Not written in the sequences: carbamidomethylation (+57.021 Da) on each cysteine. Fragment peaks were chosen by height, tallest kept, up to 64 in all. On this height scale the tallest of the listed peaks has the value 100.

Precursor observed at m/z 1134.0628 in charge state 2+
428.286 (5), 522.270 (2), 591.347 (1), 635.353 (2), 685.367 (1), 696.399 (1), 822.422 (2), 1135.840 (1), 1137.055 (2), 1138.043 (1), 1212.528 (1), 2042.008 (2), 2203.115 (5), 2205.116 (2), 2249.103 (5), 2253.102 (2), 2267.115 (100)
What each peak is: 685.367 b7, 822.422 b8, 2267.115 precursor
Rank 1: NPLGGFVHYGEVTNDFIM(+15.99)LK
Est. probability: 55%

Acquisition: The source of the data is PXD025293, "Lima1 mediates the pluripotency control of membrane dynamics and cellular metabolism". The material is from Mus musculus. The sample: treatment: proximity-dependent biotinylation of Lima1 interactors; extract: anti-biotin antibody enrichment of biotinylated peptides. Protease for the digest: trypsin. Mass spectrometer used: timsTOF Pro. The software merged each recognised isotope cluster into one peak at charge 1.